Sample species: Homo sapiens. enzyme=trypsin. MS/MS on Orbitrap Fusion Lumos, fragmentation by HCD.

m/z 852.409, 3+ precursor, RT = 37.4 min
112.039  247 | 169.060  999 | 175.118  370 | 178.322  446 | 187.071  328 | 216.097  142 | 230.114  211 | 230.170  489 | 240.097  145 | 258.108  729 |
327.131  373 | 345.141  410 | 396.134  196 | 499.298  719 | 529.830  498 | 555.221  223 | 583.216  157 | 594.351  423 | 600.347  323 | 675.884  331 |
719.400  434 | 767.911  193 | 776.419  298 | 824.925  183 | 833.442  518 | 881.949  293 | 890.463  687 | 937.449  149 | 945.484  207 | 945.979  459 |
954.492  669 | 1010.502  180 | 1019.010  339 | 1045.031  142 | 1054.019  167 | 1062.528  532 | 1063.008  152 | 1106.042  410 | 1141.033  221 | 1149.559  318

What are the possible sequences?
(ac)-SGASSSEQNNNSYETK(tmt)TPNLR (confident, 99%)

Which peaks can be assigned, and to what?
169.060 b2-H2O+, 175.118 y1+, 187.071 b2+, 216.097 int GAS, 230.114 a3+, 230.170 whole tag, 240.097 b3-H2O+, 258.108 b3+, 327.131 b4-H2O+, 345.141 b4+, 499.298 y4+, 529.830 y7++, 594.351 y8++, 600.347 y5+, 675.884 y9++, 719.400 y10++, 767.911 y11-NH3++, 776.419 y11++, 824.925 y12-NH3++, 833.442 y12++, 881.949 y13-NH3++, 890.463 y13++, 945.484 y14-H2O++, 945.979 y14-NH3++, 954.492 y14++, 1010.502 y15-NH3++, 1019.010 y15++, 1054.019 y16-NH3++, 1062.528 y16++, 1106.042 y17++, 1149.559 y18++

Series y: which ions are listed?
y1, y4, y5, y7, y8, y9, y10, y11, y12, y13, y14, y15, y16, y17 and y18.